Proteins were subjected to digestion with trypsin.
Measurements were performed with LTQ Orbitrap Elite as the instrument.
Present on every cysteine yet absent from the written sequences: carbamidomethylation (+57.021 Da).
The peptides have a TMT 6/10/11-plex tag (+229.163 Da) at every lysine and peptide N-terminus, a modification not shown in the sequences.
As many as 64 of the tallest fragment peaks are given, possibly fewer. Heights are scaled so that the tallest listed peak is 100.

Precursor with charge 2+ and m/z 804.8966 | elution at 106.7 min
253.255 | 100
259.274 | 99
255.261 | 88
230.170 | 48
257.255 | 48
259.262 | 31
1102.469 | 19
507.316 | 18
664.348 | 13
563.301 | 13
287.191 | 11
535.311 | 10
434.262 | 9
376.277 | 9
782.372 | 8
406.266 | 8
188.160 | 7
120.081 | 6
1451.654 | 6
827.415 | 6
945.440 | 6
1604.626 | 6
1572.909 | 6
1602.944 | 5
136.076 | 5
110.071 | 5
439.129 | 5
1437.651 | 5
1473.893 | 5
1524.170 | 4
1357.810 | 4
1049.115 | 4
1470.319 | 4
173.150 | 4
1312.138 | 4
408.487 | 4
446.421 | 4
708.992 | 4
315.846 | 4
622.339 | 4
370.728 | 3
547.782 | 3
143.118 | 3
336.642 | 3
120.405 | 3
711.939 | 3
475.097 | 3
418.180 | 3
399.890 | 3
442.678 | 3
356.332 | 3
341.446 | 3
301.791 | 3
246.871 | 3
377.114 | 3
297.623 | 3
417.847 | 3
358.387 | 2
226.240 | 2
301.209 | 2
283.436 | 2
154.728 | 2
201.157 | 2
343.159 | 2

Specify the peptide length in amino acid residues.
Residues: 9.

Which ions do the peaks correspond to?
ion	m/z
y1+ +K	376.28
y2+ +M	507.32
y3+ +D	622.34
y4+ +C	782.37
y5+ +Y	945.44
b1+ +G	287.19
b2+ +F	434.26
b3+ +E	563.30
b4+ +T	664.35
b5+ +Y	827.42
b7+ +CD	1102.47
a2+	406.27
a3+	535.31
YCD internal	439.13
imm F	120.08
imm Y	136.08
whole tag	230.17

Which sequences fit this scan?
#1 GFETYCDMK 99%

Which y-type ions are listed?
y1, y2, y3, y4 and y5.